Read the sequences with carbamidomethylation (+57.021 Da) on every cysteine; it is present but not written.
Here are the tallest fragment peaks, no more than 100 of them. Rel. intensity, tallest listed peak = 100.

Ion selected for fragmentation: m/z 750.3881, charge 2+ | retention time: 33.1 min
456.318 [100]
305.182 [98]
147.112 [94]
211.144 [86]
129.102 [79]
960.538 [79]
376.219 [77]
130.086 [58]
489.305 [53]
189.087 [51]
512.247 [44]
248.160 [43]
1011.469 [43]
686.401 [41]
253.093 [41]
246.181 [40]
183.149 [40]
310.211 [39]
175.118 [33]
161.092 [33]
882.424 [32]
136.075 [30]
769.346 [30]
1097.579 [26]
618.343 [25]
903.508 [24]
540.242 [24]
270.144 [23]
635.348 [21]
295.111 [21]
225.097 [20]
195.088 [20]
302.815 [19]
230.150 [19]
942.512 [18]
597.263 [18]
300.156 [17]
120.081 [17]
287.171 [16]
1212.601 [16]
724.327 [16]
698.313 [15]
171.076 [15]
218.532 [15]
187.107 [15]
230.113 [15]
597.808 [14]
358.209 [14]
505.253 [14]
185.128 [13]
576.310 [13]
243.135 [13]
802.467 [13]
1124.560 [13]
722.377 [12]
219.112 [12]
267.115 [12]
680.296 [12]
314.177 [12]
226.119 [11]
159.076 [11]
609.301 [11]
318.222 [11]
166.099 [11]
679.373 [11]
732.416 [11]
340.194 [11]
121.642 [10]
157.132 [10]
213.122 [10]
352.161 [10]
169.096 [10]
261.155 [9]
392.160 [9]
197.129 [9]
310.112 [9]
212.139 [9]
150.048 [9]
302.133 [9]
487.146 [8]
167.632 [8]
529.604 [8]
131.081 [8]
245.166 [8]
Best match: TSVDHGTALELAGTK
Confidence: secure
Modifications: none | Theoretical neutral mass: 1498.7627 Da | Error: -0.7 ppm | Organism: Proteus mirabilis | Neutral mass: 1498.762 Da
Annotation: 147.112 (y1), 248.160 (y2), 305.182 (y3), 376.219 (y4), 489.305 (y5), 618.343 (y6), 802.467 (y8), 903.508 (y9), 960.538 (y10), 1097.579 (y11), 1212.601 (y12), 189.087 (b2), 540.242 (b5), 597.263 (b6), 698.313 (b7), 769.346 (b8), 882.424 (b9), 1011.469 (b10), 1124.560 (b11), 129.102 (y1-18), 130.086 (y1-17), 230.150 (y2-18), 287.171 (y3-18), 358.209 (y4-18), 942.512 (y10-18), 597.808 (y12-18^2+), 171.076 (b2-18), 270.144 (b3-18), 680.296 (b7-18), 161.092 (a2), 512.247 (a5), 131.081 (internal-GT-28), 157.132 (internal-AL-28), 159.076 (internal-GT), 169.096 (internal-SV-18), 185.128 (internal-AL), 187.107 (internal-SV), 195.088 (internal-HG), 225.097 (internal-DH-28), 230.113 (internal-GTA), 243.135 (internal-LE), 253.093 (internal-DH), 302.133 (internal-SVD), 310.112 (internal-DHG), 352.161 (internal-VDH)

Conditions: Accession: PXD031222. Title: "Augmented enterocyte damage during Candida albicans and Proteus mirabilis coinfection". Species listed for the study: Candida albicans and Proteus mirabilis HI4320. Sample details: strain: HI4320; medium: KBM cell culture medium; treatment: none (unconditioned medium); time: 5 h. Protein cleavage by trypsin. MS used: Q Exactive HF.